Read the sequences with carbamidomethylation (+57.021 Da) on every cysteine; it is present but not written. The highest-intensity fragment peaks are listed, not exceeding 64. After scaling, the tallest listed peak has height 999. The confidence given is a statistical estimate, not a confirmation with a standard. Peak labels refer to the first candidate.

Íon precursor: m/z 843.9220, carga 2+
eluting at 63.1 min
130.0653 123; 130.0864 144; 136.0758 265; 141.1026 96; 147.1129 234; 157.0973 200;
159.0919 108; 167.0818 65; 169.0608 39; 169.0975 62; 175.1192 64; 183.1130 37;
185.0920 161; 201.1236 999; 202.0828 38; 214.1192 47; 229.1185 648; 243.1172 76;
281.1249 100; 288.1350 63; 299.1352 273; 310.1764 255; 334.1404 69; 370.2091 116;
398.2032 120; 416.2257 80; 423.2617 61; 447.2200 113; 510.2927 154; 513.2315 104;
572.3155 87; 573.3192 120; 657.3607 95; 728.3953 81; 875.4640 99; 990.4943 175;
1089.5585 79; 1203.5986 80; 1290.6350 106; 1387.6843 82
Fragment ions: y1+ 147.1129; y2+ 310.1764; y3+ 423.2617; y4+ 510.2927; y5+ 657.3607; y6+ 728.3953; y7+ 875.4640; y8+ 990.4943; y9+ 1089.5585; y10+ 1203.5986; y11+ 1290.6350; y12+ 1387.6843; b2+ 229.1185; y1-NH3+ 130.0864; a2+ 201.1236; int. AP-CO 141.1026; int. PS-CO 157.0973; int. PS-H2O 167.0818; int. AP 169.0975; int. PS 185.0920; int. SN 202.0828; int. NV 214.1192; int. PSN-H2O 281.1249; int. PSN 299.1352; int. DFA 334.1404; int. PSNV 398.2032; int. PSNVD 513.2315; imm(Y) 136.0758
Plausible peptides:
1. DLAPSNVDFAFSLYK	0.99
Modified residues: none
Mass error: -0.4 ppm
Bond coverage: 13 of 14
Protein: Corticosteroid-binding globulin (SERPINA6, F7DRS2)
Position in protein: 37-51

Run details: The sample was sourced from Equus caballus. Recorded for this sample: material: synovial fluid; health: osteoarthritis; extract: ProteoMiner low-abundance protein enrichment, on-bead tryptic digest. Digestion protease: trypsin. The spectra were recorded on Q Exactive.